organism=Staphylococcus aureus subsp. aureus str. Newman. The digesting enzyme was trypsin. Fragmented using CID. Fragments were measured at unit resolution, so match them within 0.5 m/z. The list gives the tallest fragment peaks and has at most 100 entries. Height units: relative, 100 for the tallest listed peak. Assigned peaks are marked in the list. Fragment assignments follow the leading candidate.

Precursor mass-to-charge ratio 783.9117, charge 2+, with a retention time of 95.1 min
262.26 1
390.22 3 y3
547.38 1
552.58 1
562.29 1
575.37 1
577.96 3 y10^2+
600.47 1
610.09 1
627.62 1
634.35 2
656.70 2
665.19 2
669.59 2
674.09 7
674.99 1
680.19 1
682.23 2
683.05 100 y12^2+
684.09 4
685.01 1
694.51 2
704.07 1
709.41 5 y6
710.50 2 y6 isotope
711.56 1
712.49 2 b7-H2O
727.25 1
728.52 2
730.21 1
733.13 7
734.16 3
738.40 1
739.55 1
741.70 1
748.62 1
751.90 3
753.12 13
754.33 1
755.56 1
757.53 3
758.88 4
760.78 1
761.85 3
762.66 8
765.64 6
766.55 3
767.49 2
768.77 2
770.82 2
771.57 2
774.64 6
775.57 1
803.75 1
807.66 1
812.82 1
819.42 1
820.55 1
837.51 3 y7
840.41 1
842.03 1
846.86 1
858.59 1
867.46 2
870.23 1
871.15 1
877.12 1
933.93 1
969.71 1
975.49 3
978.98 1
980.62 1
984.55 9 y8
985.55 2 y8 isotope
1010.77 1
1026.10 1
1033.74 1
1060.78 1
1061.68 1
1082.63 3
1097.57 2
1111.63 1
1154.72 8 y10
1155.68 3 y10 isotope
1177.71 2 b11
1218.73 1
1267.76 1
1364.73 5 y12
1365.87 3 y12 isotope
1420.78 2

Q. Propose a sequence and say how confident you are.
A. TTPLGLFQFGDKDK - 0.99

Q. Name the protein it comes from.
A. Acriflavin resistance protein (NWMN_2162, A0A0H3K9Y3), residues 213 to 226.